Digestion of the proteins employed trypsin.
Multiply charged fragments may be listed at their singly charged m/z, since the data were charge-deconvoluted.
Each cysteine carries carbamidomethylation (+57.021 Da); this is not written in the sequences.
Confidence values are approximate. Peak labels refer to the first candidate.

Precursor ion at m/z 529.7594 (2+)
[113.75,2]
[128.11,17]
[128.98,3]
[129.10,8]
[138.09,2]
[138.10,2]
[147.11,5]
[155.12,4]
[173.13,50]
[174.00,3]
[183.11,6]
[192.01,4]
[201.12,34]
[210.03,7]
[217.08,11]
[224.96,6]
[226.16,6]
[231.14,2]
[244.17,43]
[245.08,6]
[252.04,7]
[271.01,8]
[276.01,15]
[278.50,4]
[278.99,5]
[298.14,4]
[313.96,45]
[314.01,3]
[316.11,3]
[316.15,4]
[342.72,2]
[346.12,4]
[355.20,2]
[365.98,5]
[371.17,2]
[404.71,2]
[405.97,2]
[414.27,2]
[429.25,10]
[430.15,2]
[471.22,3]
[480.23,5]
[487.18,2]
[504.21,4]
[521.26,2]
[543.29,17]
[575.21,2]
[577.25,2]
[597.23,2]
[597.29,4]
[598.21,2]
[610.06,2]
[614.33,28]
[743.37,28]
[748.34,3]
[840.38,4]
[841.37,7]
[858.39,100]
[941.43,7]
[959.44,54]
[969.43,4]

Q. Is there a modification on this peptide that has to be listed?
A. No, there is none to report.

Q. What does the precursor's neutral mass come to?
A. It is 1057.504 Da, since (m/z − 1.00728) × 2 gives that value.

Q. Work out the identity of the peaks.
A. 129.10 y1-H2O, 147.11 y1, 173.13 a2, 183.11 b2-H2O, 201.12 b2, 217.08 internal-TD, 226.16 y2-H2O, 244.17 y2, 245.08 internal-DE, 298.14 b3-H2O, 316.11 internal-DEA, 316.15 b3, 346.12 internal-TDE, 355.20 y3-NH3, 371.17 internal-ANGQ, 429.25 y4, 430.15 internal-DEAN, 471.22 y9-H2O^2, 480.23 y9^2, 543.29 y5, 597.29 y6-NH3, 614.33 y6, 743.37 y7, 840.38 y8-H2O, 841.37 y8-NH3, 858.39 y8, 941.43 y9-H2O, 959.44 y9

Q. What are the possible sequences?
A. VTDEANGQPK (confident)

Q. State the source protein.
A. Coilin isoform X1 (LOC104236869, A0A1U7XEA1, Nicotiana sylvestris), residues 339 to 348; it is shared, with other genes numbering 2.

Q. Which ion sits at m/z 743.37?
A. At m/z 743.37: y7, corresponding to the last 7 residues (EANGQPK), charge 1+.

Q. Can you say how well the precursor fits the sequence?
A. +0.2 ppm, based on a calculated m/z of 529.7593.